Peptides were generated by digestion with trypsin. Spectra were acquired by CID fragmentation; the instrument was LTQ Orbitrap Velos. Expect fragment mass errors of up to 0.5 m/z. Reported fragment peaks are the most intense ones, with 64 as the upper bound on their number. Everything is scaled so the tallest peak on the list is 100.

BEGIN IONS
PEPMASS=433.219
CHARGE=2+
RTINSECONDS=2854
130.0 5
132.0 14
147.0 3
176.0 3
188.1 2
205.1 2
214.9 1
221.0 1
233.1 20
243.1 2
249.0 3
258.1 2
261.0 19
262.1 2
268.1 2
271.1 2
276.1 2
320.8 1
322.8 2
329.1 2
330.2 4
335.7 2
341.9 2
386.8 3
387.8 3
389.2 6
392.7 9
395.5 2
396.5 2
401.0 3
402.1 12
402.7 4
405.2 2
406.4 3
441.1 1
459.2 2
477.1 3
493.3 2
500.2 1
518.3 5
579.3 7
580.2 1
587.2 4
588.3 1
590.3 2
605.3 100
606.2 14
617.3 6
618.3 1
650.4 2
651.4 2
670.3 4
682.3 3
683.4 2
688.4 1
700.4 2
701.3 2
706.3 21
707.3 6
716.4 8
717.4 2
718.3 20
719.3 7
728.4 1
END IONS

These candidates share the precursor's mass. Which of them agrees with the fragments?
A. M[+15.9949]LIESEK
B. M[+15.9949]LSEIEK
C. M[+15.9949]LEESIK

It's B: M[+15.9949]LSEIEK. Number of matched b and y ions: 7 for A, 9 for B and 6 for C.

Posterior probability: 0.99
Fragment ions: y1-NH3 = 130.0; y1 = 147.0; a2 = 233.1; b2 = 261.0; y2 = 276.1; b3-H2O = 330.2; y3 = 389.2; b4 = 477.1; y4 = 518.3; y5-H2O = 587.2; b5 = 590.3; y5 = 605.3; y5+i = 606.2; y6 = 718.3; b6 = 719.3